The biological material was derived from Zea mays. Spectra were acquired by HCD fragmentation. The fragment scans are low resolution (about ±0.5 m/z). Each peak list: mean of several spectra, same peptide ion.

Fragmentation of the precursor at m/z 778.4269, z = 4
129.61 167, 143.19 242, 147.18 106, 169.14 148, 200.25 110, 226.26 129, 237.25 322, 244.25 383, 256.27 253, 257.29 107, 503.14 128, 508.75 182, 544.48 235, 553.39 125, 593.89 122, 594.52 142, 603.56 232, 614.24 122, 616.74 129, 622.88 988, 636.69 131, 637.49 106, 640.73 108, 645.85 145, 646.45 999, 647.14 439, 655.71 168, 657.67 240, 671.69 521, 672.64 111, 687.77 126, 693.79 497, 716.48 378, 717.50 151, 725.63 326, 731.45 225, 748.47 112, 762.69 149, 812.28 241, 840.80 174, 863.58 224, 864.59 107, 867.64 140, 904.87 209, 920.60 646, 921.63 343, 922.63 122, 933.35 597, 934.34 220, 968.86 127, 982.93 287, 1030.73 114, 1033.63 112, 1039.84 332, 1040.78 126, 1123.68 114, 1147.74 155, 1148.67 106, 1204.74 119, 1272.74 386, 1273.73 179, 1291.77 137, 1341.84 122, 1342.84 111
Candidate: RLALVGDAAHTVHPLAGQGVNLGFGDAAALAK
Estimated confidence: 99%
Cleavages seen: 17 of 31
Fragment ions: y10 (920.60) | b19^2 (933.35) | b13^2 (671.69) | b21^3 (693.79) | y8 (716.48) | y10 iso1 (921.63) | b21^2 (1039.84) | b7 (725.63) | y5^2 (237.25) | b20^2 (982.93) | b16^2 (812.28) | y6 (544.48) | b22^3 (731.45) | y9 (863.58) | b18^2 (904.87) | b17^2 (840.80) | b20^3 (655.71) | y12 (1147.74) | y8 iso1 (717.50) | b9 (867.64) | y20^3 (636.69) | b10^2 (503.14) | b5 or b11^2 (553.39) | b13 (1341.84) | b12 (1204.74) | b21-18^2 (1030.73) | y11 (1033.63) | b13 iso1 (1342.84) | y2-18 (200.25) | y9 iso1 (864.59) | y12 iso1 (1148.67) | y1 (147.18)